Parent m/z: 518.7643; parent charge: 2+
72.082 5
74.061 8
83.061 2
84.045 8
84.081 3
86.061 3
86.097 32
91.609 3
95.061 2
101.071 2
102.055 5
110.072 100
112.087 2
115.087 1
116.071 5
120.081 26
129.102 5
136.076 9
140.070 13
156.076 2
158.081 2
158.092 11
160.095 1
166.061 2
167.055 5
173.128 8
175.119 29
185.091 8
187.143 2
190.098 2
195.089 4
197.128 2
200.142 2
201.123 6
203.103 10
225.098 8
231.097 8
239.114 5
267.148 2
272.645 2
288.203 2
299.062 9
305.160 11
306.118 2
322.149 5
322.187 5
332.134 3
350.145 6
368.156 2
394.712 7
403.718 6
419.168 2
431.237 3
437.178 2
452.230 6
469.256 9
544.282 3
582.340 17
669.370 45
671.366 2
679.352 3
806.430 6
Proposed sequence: ETHSLFFR, high
Elemental formula: C48H69N13O13 | Theoretical neutral mass: 1035.5138 Da | Bonds covered: 6 of 7 | From protein: Dolichyl-diphosphooligosaccharide--protein glycosyltransferase 48 kDa subunit (DDOST, P39656) | Protein positions: 58-65 | Measured neutral mass: 1035.514 Da
Matched peaks:
m/z 74.061: Imm-T
m/z 84.045: Imm-E-H2O
m/z 86.097: Imm-L/I
m/z 102.055: a1
m/z 110.072: Imm-H
m/z 112.087: Imm-R-NH3
m/z 120.081: Imm-F
m/z 158.092: y1-NH3
m/z 173.128: internal-SL-CO
m/z 175.119: y1
m/z 201.123: internal-SL
m/z 203.103: a2
m/z 225.098: internal-HS
m/z 231.097: b2
m/z 239.114: internal-TH
m/z 305.160: y2-NH3
m/z 322.187: y2
m/z 350.145: b3-H2O
m/z 368.156: b3
m/z 394.712: y6-H2O++
m/z 403.718: y6++
m/z 437.178: b4-H2O
m/z 452.230: y3-NH3
m/z 469.256: y3
m/z 582.340: y4
m/z 669.370: y5
m/z 806.430: y6

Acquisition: The sample under study is from Homo sapiens. Sample details: material: skin, inner arm (sun-protected). The protease here was trypsin. The peptides were measured on LTQ Orbitrap Velos.